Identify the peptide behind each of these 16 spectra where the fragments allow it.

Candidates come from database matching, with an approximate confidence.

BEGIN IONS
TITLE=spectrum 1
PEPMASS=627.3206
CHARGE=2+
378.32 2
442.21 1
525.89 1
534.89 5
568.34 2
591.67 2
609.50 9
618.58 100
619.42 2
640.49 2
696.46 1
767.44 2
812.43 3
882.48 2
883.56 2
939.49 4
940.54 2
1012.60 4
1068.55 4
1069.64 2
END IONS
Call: QIEAGDFDK(+8)SK(+8), probability 80%
Observed mass: 1252.627 Da
Annotation: {"378.32": "y3", "812.43": "y7", "883.56": "y8", "618.58": "precursor-H2O 2+"}

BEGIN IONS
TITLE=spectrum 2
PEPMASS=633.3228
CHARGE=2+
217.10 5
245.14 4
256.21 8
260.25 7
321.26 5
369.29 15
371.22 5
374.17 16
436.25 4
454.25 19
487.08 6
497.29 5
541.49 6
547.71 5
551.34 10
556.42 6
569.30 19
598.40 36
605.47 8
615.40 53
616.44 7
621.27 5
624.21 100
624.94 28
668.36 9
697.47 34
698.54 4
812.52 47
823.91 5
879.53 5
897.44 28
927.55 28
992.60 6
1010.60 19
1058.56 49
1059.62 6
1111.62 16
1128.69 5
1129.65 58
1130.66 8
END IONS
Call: K(+8)AMDDVGGDITK(+8), probability 99%
Calculated monoisotopic mass: 1264.6304 Da
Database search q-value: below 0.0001
Observed mass: 1264.631 Da
Stretches of unproven order: G8-D9
Annotation: {"256.21": "y2", "369.29": "y3", "541.49": "y5", "598.40": "y6", "697.47": "y7", "812.52": "y8", "927.55": "y9", "1058.56": "y10", "1129.65": "y11", "454.25": "b4", "569.30": "b5", "668.36": "b6", "897.44": "b9", "1010.60": "b10", "1111.62": "b11", "321.26": "b3-H2O", "436.25": "b4-H2O", "551.34": "b5-H2O", "879.53": "b9-H2O", "992.60": "b10-H2O", "624.21": "precursor-H2O 2+", "698.54": "y7 isotope", "1059.62": "y10 isotope", "1130.66": "y11 isotope"}

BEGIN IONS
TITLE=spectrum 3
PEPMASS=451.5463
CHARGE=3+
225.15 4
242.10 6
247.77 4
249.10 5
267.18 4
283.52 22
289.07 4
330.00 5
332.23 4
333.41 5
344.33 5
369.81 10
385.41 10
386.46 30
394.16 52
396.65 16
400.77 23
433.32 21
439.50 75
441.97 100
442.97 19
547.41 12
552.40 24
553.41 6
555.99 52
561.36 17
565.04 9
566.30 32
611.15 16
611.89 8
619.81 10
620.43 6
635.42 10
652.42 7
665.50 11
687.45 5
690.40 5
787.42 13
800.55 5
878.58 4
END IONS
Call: FR(+10)HDPEGDFGR(+10), probability 70%
Observed mass: 1351.617 Da
Annotation: {"242.10": "y2", "561.36": "y5", "690.40": "y6", "787.42": "y7", "394.16": "y7 2+", "566.30": "b4", "332.23": "b5 2+", "396.65": "b6 2+", "555.99": "b9 2+", "225.15": "y2-NH3", "385.41": "y7-H2O 2+", "433.32": "b3-H2O", "547.41": "b9-H2O 2+"}

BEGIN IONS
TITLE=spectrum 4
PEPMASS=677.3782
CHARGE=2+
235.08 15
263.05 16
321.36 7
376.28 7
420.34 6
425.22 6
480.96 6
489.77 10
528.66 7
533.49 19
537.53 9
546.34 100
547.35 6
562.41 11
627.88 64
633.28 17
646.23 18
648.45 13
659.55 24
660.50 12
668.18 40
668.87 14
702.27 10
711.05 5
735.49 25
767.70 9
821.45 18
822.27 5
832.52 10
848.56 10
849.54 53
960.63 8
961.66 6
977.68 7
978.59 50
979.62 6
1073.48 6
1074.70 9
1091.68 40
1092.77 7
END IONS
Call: VYLENSDLVK(+8)R(+10), probability 99%
Calculated monoisotopic mass: 1352.7419 Da
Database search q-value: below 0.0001
Observed mass: 1352.742 Da
Stretches of unproven order: K10-R11
Annotation: {"321.36": "y2", "420.34": "y3", "533.49": "y4", "648.45": "y5", "735.49": "y6", "849.54": "y7", "425.22": "y7 2+", "978.59": "y8", "489.77": "y8 2+", "1091.68": "y9", "546.34": "y9 2+", "627.88": "y10 2+", "263.05": "b2", "376.28": "b3", "821.45": "b7", "832.52": "y7-NH3", "960.63": "y8-H2O", "480.96": "y8-H2O 2+", "1074.70": "y9-NH3", "537.53": "y9-H2O 2+", "235.08": "a2", "668.18": "precursor-H2O 2+", "822.27": "b7 isotope", "979.62": "y8 isotope", "1092.77": "y9 isotope"}

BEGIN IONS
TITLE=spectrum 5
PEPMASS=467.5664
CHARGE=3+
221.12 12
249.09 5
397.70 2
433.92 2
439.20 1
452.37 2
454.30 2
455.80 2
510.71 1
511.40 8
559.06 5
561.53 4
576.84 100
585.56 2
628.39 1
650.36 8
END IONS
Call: TFMNLR(+10)DDVNR(+10), probability 99%
Calculated monoisotopic mass: 1399.6781 Da
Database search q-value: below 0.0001
Observed mass: 1399.677 Da
Stretches of unproven order: N4-R6, D7-R11
Annotation: {"628.39": "y5", "511.40": "y8 2+", "576.84": "y9 2+", "650.36": "y10 2+", "433.92": "y10 3+", "249.09": "b2", "221.12": "a2"}

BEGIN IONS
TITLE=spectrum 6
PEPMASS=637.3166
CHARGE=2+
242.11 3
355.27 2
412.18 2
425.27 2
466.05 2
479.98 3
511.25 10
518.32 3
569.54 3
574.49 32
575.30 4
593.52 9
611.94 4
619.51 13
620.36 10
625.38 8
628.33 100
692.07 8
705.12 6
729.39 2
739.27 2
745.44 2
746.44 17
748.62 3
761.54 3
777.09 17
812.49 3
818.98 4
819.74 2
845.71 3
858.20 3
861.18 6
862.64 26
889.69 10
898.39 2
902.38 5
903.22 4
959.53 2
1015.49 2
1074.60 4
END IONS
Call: QADNVNNYLSK(+8), probability 99%
Calculated monoisotopic mass: 1272.6190 Da
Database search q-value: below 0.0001
Observed mass: 1272.619 Da
Stretches of unproven order: Q1-A2, N4-V5, S10-K11
Annotation: {"242.11": "y2", "355.27": "y3", "518.32": "y4", "746.44": "y6", "959.53": "y8", "1074.60": "y9", "729.39": "y6-NH3", "412.18": "b4-NH3", "511.25": "b5-NH3", "625.38": "b6-NH3", "739.27": "b7-NH3", "902.38": "b8-NH3", "1015.49": "b9-NH3", "628.33": "precursor-H2O 2+"}

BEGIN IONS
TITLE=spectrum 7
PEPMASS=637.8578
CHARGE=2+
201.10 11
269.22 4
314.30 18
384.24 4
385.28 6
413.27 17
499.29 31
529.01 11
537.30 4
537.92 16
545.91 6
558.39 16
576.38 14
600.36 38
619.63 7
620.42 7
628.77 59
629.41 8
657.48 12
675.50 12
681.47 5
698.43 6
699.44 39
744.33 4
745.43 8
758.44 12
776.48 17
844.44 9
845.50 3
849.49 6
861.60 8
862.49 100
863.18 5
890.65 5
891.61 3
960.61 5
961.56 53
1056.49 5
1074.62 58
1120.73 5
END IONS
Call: TVIVYVTDTQK(+8), probability 99%
Calculated monoisotopic mass: 1273.7009 Da
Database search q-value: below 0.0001
Observed mass: 1273.701 Da
Stretches of unproven order: T1-V2, T9-Q10
Annotation: {"384.24": "y3", "499.29": "y4", "600.36": "y5", "699.44": "y6", "862.49": "y7", "961.56": "y8", "1074.62": "y9", "537.92": "y9 2+", "201.10": "b2", "314.30": "b3", "413.27": "b4", "576.38": "b5", "675.50": "b6", "776.48": "b7", "1120.73": "b10", "681.47": "y6-H2O", "844.44": "y7-H2O", "1056.49": "y9-H2O", "529.01": "y9-H2O 2+", "558.39": "b5-H2O", "657.48": "b6-H2O", "758.44": "b7-H2O", "385.28": "a4", "628.77": "precursor-H2O 2+"}

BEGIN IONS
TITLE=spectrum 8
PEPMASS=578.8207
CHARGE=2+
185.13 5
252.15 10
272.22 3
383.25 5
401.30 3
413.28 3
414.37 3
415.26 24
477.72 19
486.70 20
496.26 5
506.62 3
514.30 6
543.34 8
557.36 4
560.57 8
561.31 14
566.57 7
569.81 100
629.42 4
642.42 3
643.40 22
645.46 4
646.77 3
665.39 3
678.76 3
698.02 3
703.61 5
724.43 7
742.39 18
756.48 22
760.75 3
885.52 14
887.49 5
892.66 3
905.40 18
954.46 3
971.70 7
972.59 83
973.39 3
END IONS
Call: ALSELDIYPK(+8), probability 99%
Calculated monoisotopic mass: 1155.6267 Da
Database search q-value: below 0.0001
Observed mass: 1155.627 Da
Stretches of unproven order: P9-K10
Annotation: {"252.15": "y2", "415.26": "y3", "643.40": "y5", "756.48": "y6", "885.52": "y7", "972.59": "y8", "486.70": "y8 2+", "543.34": "y9 2+", "185.13": "b2", "272.22": "b3", "401.30": "b4", "514.30": "b5", "629.42": "b6", "742.39": "b7", "905.40": "b8", "954.46": "y8-H2O", "477.72": "y8-H2O 2+", "383.25": "b4-H2O", "496.26": "b5-H2O", "724.43": "b7-H2O", "887.49": "b8-H2O", "569.81": "precursor-H2O 2+", "973.39": "y8 isotope"}

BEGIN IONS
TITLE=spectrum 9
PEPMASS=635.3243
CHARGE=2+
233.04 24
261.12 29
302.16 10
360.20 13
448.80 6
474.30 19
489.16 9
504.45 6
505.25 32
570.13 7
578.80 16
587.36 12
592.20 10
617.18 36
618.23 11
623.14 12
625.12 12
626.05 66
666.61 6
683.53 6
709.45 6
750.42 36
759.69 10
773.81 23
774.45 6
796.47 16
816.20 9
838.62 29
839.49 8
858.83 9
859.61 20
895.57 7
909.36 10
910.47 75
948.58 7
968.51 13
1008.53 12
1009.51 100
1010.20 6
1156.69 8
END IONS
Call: LFVC(cam)YLGDFK(+8), probability 99%
Calculated monoisotopic mass: 1268.6355 Da
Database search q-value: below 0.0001
Observed mass: 1268.634 Da
Stretches of unproven order: G7-D8, F9-K10
Annotation: {"302.16": "y2", "474.30": "y4", "587.36": "y5", "750.42": "y6", "910.47": "y7", "1009.51": "y8", "505.25": "y8 2+", "1156.69": "y9", "578.80": "y9 2+", "261.12": "b2", "360.20": "b3", "683.53": "b5", "796.47": "b6", "968.51": "b8", "626.05": "precursor-H2O 2+"}

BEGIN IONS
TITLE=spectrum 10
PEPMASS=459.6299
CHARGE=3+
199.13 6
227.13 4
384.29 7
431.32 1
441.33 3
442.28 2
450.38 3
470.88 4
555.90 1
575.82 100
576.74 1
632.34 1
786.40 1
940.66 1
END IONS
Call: ILPLPHIIDIPK(+8), probability 85%
Calculated monoisotopic mass: 1375.8683 Da
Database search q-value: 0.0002
Observed mass: 1375.868 Da
Stretches of unproven order: P3-L4, P5-K12
Annotation: {"940.66": "y8", "470.88": "y8 2+", "575.82": "y10 2+", "227.13": "b2", "199.13": "a2"}

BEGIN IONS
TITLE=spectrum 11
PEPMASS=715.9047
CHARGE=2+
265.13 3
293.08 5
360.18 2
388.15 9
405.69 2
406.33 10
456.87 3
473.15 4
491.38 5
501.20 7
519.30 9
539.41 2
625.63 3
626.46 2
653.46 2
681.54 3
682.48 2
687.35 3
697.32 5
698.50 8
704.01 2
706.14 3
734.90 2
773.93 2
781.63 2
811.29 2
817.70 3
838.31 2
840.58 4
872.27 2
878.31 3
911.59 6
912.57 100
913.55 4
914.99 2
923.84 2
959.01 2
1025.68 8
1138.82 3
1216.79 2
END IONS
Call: EYLIPYIADVVK(+8), probability 80%
Observed mass: 1429.795 Da
Annotation: {"539.41": "y5", "912.57": "y8", "456.87": "y8 2+", "1025.68": "y9", "1138.82": "y10", "293.08": "b2", "406.33": "b3", "519.30": "b4", "388.15": "b3-H2O", "501.20": "b4-H2O", "265.13": "a2", "491.38": "a4", "913.55": "y8 isotope"}

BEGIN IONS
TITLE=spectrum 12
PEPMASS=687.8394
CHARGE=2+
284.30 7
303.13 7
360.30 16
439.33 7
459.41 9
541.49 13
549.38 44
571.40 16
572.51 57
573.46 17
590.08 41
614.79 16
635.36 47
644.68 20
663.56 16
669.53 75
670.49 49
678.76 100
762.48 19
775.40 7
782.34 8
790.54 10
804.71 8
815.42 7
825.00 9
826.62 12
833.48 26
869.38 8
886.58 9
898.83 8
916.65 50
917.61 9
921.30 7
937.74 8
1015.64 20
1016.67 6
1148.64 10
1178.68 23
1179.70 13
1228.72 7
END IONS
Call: PVYVTEDMVGHK, probability 99%
Calculated monoisotopic mass: 1373.6649 Da
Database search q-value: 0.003
Observed mass: 1373.664 Da
Termini: one end was not made by the enzyme
Stretches of unproven order: P1-V2, E6-D7, M8-G10
Annotation: {"284.30": "y2", "571.40": "y5", "815.42": "y7", "916.65": "y8", "1015.64": "y9", "1178.68": "y10", "590.08": "y10 2+", "360.30": "b3", "459.41": "b4", "1228.72": "b11", "678.76": "precursor-H2O 2+", "917.61": "y8 isotope", "1179.70": "y10 isotope"}

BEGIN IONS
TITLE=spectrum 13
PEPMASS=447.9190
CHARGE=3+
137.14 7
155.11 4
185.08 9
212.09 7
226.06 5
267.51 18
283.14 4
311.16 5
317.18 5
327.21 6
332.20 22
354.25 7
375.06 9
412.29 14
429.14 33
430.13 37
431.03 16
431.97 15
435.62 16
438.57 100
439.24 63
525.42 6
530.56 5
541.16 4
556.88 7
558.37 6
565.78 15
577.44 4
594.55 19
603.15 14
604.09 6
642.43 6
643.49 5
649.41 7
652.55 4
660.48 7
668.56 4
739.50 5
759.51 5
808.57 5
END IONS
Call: K(+8)FTVSDMLTVGK(+8), probability 99%
Calculated monoisotopic mass: 1340.7345 Da
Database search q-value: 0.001
Observed mass: 1340.735 Da
Stretches of unproven order: F2-V4, S5-M7
Annotation: {"155.11": "y1", "212.09": "y2", "311.16": "y3", "412.29": "y4", "525.42": "y5", "430.13": "y8 2+", "603.15": "y11 2+", "565.78": "b10 2+", "137.14": "y1-H2O", "594.55": "b11 2+ or y11-H2O 2+"}

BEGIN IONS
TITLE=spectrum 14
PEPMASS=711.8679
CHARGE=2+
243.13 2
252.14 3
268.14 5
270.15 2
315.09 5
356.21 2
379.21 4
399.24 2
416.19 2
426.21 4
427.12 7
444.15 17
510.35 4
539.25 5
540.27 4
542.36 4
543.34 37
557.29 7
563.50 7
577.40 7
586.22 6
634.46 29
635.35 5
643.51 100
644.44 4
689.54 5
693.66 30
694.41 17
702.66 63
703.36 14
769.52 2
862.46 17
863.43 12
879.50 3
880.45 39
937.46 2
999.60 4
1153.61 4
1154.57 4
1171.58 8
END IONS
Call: QR(+10)EPLMDGPHPK(+8), probability 80%
Observed mass: 1421.721 Da
Annotation: {"252.14": "y2", "543.34": "y5", "999.60": "y9", "634.46": "b5", "880.45": "b7", "937.46": "b8", "1171.58": "b10", "862.46": "b7-H2O", "1153.61": "b10-H2O", "1154.57": "b10-NH3", "702.66": "precursor-H2O 2+", "635.35": "b5 isotope"}

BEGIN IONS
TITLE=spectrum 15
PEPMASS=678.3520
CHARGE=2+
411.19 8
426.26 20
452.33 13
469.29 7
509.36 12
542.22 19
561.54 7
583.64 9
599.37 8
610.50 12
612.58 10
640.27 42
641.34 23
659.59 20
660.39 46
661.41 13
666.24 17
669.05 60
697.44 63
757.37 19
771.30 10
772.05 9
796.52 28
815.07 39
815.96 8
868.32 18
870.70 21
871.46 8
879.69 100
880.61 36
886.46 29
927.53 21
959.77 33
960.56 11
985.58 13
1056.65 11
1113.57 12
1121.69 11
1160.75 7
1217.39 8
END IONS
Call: ELGEMVSTGPISK(+8), probability 99%
Calculated monoisotopic mass: 1354.6894 Da
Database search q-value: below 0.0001
Observed mass: 1354.689 Da
Stretches of unproven order: E1-L2, P10-K13
Annotation: {"452.33": "y4", "509.36": "y5", "610.50": "y6", "697.44": "y7", "796.52": "y8", "927.53": "y9", "1056.65": "y10", "1113.57": "y11", "411.19": "b4-H2O", "542.22": "b5-H2O", "886.46": "b9-H2O", "669.05": "precursor-H2O 2+"}

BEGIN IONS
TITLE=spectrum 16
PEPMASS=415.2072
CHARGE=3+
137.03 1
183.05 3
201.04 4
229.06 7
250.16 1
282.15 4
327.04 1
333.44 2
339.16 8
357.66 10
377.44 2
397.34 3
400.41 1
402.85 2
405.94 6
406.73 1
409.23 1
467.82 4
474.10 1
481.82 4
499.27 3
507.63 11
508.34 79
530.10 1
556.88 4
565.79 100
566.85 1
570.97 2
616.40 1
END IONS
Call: IDWDR(+10)EHPR(+10), probability 98%
Calculated monoisotopic mass: 1242.6009 Da
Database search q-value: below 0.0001
Observed mass: 1242.600 Da
Stretches of unproven order: W3-D4, R5-H7, P8-R9
Annotation: {"282.15": "y2", "357.66": "y5 2+", "508.34": "y7 2+", "339.16": "y7 3+", "565.79": "y8 2+", "229.06": "b2", "481.82": "b7 2+", "499.27": "y7-H2O 2+", "556.88": "y8-H2O 2+", "201.04": "a2"}

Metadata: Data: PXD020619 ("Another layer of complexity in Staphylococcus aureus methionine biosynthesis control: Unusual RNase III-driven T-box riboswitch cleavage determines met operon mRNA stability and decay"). Sampled organism(s): Staphylococcus aureus subsp. aureus str. Newman. Peptides were generated by digestion with trypsin. Fragment tolerance: 0.5 m/z.